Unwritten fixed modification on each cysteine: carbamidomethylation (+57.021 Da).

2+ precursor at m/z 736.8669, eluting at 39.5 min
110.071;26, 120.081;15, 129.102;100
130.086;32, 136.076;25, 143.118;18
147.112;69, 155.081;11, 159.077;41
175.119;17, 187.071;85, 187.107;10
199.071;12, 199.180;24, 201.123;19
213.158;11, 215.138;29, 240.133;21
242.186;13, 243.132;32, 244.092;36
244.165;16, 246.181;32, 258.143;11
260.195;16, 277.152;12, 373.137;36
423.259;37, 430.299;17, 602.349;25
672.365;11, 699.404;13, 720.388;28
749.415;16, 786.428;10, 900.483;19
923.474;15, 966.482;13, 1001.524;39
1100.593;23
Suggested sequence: DAGEVTNSYIYIK, 99%
Formula: C66H101N15O23
Calculated monoisotopic mass: 1471.7195 Da
Error: -0.2 ppm
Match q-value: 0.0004
Neutral mass: 1471.719 Da
What each peak is:
129.102 → y1-H2O
130.086 → y1-NH3
136.076 → immonium Y
147.112 → y1
159.077 → a2
187.071 → b2
201.123 → internal VT
242.186 → y2-H2O
244.092 → b3
260.195 → y2
277.152 → internal YI
373.137 → b4
423.259 → y3
699.404 → y5
786.428 → y6
900.483 → y7
1001.524 → y8
1100.593 → y9

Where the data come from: Digest: trypsin. Instrument = Q Exactive; fragmentation = HCD.